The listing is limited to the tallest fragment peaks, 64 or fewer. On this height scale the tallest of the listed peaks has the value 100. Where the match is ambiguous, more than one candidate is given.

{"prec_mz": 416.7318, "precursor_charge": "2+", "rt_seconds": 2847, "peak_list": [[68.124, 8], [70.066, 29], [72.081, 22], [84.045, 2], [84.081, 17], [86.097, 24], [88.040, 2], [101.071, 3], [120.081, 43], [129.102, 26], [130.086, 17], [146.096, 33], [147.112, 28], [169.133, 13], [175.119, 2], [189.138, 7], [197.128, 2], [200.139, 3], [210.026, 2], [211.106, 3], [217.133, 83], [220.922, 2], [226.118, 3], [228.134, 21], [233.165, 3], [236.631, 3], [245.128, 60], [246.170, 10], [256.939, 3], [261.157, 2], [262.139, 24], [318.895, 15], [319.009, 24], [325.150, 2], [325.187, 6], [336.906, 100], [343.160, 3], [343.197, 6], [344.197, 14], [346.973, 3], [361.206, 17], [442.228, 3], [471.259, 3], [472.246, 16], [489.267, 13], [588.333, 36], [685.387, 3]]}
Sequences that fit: {"[Delta:H(2)C(2)]-FAVQVDK": "60%", "anything else": "40%"}
Fragment ions:
| m/z | ion |
|---|---|
| 72.081 | imm(V) |
| 84.045 | imm(Q-NH3) |
| 84.081 | imm(K-NH3) |
| 88.040 | imm(D) |
| 101.071 | imm(Q) |
| 120.081 | imm(F) |
| 129.102 | y1-H2O |
| 130.086 | y1-NH3 |
| 146.096 | a1 |
| 147.112 | y1 |
| 200.139 | int VQ-CO |
| 217.133 | a2 |
| 228.134 | int VQ |
| 245.128 | b2 |
| 262.139 | y2 |
| 343.160 | int QVD |
| 343.197 | y3-H2O |
| 344.197 | b3 |
| 361.206 | y3 |
| 442.228 | int VQVD |
| 471.259 | y4-H2O |
| 472.246 | b4 |
| 489.267 | y4 |
| 588.333 | y5 |

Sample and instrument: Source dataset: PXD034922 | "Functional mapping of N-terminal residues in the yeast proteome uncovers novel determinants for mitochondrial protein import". Sampled organism(s): Saccharomyces cerevisiae. Conditions of this sample: strain: BY4741; material: cells; genotype: NAT3-protein A tagged; treatment: bait Nat3p (NatB); extract: IgG affinity purification of translating ribosomes (sel-TRAP). Peptides were generated by digestion with trypsin. The instrument in this experiment was Q Exactive; ions were fragmented by HCD.